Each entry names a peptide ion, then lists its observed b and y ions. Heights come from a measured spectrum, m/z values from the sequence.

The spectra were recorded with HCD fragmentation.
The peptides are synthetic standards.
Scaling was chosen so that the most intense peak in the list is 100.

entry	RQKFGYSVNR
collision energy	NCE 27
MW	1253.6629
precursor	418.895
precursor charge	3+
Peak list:
175.119: 9 = y1
194.619: 1 = y3 2+
207.135: 1 = b3 2+
238.135: 2 = y4 2+
280.669: 20 = b4 2+
285.167: 7 = b2
289.162: 16 = y2
309.180: 11 = b5 2+
319.666: 4 = y5 2+
388.230: 28 = y3
390.711: 11 = b6 2+
413.262: 25 = b3
421.711: 3 = y7 2+
434.227: 4 = b7 2+
475.262: 100 = y4
483.761: 2 = b8 2+
485.759: 2 = y8 2+
540.783: 4 = b9 2+
549.788: 5 = y9 2+
560.330: 7 = b4
617.352: 9 = b5
638.326: 22 = y5
695.347: 49 = y6
780.415: 2 = b6
842.416: 7 = y7
867.447: 1 = b7
966.516: 1 = b8
970.510: 1 = y8

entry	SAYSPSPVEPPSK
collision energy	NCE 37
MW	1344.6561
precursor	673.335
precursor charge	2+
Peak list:
147.113: 2 = y1
159.076: 9 = b2
234.145: 3 = y2
322.140: 13 = b3
331.198: 13 = y3
377.211: 17 = y7 2+
409.172: 4 = b4
420.727: 2 = y8 2+
428.250: 100 = y4
469.253: 3 = y9 2+
557.293: 8 = y5
656.361: 3 = y6
753.414: 28 = y7
840.446: 8 = y8
937.499: 18 = y9
1024.531: 7 = y10
1187.594: 1 = y11

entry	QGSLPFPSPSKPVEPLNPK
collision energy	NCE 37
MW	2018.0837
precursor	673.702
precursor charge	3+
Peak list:
147.113: 24 = y1
186.087: 37 = b2
244.166: 100 = y2
273.119: 39 = b3
358.208: 34 = y3
386.203: 5 = b4
447.258: 11 = y8 2+
471.293: 2 = y4
511.306: 10 = y9 2+
568.345: 65 = y5
603.348: 35 = y11 2+
612.325: 25 = b12 2+
646.864: 12 = y12 2+
695.390: 31 = y13 2+
697.388: 18 = y6
726.380: 3 = b14 2+
768.925: 14 = y14 2+
796.456: 12 = y7
817.451: 12 = y15 2+
893.509: 100 = y8
1021.604: 3 = y9
1108.636: 8 = y10
1205.689: 19 = y11
1292.721: 5 = y12
1389.774: 12 = y13